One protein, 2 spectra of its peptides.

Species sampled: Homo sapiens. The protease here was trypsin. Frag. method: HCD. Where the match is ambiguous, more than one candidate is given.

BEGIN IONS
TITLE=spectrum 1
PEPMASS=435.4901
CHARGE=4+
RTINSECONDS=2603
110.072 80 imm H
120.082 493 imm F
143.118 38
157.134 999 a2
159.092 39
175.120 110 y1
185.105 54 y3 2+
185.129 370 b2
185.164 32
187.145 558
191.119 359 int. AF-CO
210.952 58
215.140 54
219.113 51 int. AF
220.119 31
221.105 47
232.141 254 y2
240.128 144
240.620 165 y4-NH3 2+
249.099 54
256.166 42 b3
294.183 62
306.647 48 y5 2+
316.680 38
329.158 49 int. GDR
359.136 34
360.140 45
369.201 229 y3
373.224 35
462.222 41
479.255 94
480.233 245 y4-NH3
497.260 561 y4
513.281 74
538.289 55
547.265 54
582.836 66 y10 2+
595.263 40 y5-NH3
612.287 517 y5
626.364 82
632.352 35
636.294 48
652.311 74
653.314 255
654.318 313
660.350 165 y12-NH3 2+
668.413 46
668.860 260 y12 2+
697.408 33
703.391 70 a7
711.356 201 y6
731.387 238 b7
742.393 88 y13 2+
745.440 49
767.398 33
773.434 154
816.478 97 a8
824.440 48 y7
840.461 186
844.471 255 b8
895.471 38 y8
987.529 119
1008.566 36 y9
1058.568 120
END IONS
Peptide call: ALAFGDRIALVDQHGR [0.99]

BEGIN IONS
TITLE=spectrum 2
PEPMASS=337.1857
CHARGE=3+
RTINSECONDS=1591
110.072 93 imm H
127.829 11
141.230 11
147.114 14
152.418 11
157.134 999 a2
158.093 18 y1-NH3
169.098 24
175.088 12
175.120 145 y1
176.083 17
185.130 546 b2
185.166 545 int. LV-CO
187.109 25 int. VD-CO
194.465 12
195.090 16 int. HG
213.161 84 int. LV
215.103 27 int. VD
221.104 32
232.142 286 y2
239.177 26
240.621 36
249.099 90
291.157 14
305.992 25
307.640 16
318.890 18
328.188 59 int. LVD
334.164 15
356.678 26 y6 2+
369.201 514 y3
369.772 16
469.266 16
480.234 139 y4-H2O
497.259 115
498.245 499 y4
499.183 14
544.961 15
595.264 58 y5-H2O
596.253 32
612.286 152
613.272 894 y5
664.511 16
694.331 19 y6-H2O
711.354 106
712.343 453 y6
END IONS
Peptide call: IALVDQ(deam)HGR [0.99]

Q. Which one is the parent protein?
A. Malonate--CoA ligase ACSF3, mitochondrial (ACSF3, Q4G176).

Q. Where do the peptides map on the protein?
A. ALAFGDRIALVDQHGR (50-65), IALVDQHGR (57-65).

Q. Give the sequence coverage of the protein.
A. 3%, that is 16 of 576 residues.